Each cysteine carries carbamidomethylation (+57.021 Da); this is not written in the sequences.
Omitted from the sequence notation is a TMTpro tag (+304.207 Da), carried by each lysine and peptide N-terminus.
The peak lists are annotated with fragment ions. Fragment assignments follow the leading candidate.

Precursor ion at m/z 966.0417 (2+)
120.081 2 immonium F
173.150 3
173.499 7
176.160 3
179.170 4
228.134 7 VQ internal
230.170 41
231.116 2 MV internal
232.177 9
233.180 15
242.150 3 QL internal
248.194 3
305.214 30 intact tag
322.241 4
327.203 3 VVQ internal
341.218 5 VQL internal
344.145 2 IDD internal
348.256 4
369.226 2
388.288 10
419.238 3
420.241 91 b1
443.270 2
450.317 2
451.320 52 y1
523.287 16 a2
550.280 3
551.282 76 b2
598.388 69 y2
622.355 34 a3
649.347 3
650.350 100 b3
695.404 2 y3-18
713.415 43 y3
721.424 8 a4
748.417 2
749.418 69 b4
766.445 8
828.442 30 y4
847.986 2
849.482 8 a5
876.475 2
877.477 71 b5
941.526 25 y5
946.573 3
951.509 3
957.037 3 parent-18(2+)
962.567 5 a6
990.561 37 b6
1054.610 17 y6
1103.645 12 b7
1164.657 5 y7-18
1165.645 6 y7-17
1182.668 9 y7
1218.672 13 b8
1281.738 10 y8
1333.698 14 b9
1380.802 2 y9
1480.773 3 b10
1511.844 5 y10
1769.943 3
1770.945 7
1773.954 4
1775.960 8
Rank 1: DMVVQLIDDFK
Assignment confidence: confident, 99%
Other contenders: none
Mass error: -2.2 ppm
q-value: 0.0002
Neutral mass: 1930.069 Da
Order not shown by the fragments: none

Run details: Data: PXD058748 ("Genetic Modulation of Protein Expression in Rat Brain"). The biological material was derived from Rattus norvegicus. Experimental condition: material: whole brain. For digestion, trypsin was used. Instrument = Orbitrap Fusion; fragmentation = HCD.